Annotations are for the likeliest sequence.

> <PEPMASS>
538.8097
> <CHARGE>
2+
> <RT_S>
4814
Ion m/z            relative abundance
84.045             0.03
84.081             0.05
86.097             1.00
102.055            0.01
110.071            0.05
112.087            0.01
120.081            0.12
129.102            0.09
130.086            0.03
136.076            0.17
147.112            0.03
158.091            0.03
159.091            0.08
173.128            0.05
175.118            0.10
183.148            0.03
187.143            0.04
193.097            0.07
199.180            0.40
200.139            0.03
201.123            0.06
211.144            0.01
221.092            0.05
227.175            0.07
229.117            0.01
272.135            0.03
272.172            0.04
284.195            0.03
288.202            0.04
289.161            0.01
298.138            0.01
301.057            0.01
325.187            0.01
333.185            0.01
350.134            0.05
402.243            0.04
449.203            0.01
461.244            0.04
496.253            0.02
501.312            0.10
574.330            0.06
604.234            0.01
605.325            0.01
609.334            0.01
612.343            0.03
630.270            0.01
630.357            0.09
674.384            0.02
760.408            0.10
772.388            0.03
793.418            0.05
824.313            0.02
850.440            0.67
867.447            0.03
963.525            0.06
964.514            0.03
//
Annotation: 175.118 = y1+; 289.161 = y2+; 402.243 = y3+; 501.312 = y4+; 630.357 = y5+; 793.418 = y6+; 850.440 = y7+; 963.525 = y8+; 227.175 = b2+; 284.195 = b3+; 158.091 = y1-NH3+; 272.135 = y2-NH3+; 612.343 = y5-H2O+; 199.180 = a2+; 193.097 = internal-GY-CO; 201.123 = internal-EV-CO; 221.092 = internal-GY; 229.117 = internal-EV; 350.134 = internal-GYE; 449.203 = internal-GYEV; 84.045 = immonium E-H2O; 86.097 = immonium L/I; 102.055 = immonium E; 112.087 = immonium R-NH3; 136.076 = immonium Y
Assignment: LIGYEVINR (firm)
Calculated mass: 1075.6026 Da
Matched intensity: 74%
Bond coverage: 8 of 8
Observed mass: 1075.605 Da

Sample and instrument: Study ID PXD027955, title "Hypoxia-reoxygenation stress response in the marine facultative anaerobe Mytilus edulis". Taxonomy: Mytilus edulis. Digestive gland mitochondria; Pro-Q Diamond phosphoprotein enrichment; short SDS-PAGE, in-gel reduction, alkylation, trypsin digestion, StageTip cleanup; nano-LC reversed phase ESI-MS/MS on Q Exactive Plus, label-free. Recorded for this sample: material: digestive gland mitochondria; extract: phosphoprotein enrichment; treatment: hypoxia-reoxygenation (10 min anoxia, 15 min reoxygenation). Proteolysis: trypsin.